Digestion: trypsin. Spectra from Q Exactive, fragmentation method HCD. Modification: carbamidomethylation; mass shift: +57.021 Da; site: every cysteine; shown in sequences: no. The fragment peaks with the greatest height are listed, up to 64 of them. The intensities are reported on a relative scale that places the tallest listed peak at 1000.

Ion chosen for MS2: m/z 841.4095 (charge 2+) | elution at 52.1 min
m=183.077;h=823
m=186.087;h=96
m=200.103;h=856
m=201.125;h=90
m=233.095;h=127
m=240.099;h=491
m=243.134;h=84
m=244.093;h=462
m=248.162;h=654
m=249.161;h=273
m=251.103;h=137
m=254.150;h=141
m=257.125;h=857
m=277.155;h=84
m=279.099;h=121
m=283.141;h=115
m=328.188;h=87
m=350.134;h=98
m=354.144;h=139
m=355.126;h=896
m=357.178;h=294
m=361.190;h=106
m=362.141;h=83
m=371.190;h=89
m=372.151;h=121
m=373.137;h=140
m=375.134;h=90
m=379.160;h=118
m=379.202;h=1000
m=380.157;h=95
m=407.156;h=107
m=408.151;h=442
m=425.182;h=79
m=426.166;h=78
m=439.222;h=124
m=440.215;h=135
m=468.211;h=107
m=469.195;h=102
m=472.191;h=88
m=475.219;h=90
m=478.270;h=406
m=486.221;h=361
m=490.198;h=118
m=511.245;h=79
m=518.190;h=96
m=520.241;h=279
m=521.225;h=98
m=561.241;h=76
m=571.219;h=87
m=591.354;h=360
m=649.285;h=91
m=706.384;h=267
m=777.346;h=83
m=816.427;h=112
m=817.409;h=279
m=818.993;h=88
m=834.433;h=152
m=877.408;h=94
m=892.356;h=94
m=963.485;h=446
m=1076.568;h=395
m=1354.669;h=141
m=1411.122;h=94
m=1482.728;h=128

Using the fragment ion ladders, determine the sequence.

Precursor m/z = 841.4095, charge = 2+, neutral mass = 1680.804 Da.

y series | from C-terminus | start H2O + H+ (19.018):
y2 248.162: +229.144 = a gap that fits K + T (order open)
y3 379.202: +131.040 = M
y4 478.270: +99.068 = V
y5 591.354: +113.084 = L/I
y6 706.384: +115.030 = D
y7 834.433: +128.049 = Q
y8 963.485: +129.052 = E
y9 1076.568: +113.083 = L/I
y11 1354.669: +278.101 = a gap that fits D + Y, or F + M (order open)
y? 1482.728: +128.059 = a gap that fits Q, or A + G (order open)
From the final y ion to the full peptide (MH+): 199.08 = a gap that fits A + Q (order open)

b series from the N-terminal end, starting value H+ (1.007):
b2 200.103: +199.096 = a gap that fits A + Q (order open)
b3 257.125: +57.022 = G

Joining the ladders at b 257.125 and y 1354.669: 71.02 = A

The steps fix <199.096>GA<278.101>LEQDLVM<229.144>, where a mass stands for residues that they leave open. Leu and Ile weigh the same, so both are written L.

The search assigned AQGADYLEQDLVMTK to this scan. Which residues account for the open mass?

- AQ: calculated 199.096, observed 199.096
- DY: calculated 278.090, observed 278.101
- TK: calculated 229.143, observed 229.144
The peptide's calculated mass is 1680.803 Da.

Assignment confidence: 0.99
Annotated peaks: b2-NH3 (183.077), internal QG (186.087), b2 (200.103), internal MT (233.095), b3-NH3 (240.099), internal LE (243.134), internal QD (244.093), y2 (248.162), internal YL-CO (249.161), internal DY-CO (251.103), b3 (257.125), internal YL (277.155), internal DY (279.099), internal DLV (328.188), internal ADY (350.134), internal EQD-H2O (355.126), internal QDL (357.178), y3-H2O (361.190), internal LEQ (371.190), internal QGAD (372.151), internal EQD (373.137), y3 (379.202), internal GADY (407.156), b5-H2O (425.182), b5-NH3 (426.166), y4 (478.270), internal LEQD (486.221), internal DYLE (521.225), y5 (591.354), y6 (706.384), y7-H2O (816.427), y7-NH3 (817.409), y7 (834.433), y8 (963.485), y9 (1076.568), y11 (1354.669), y13 (1482.728)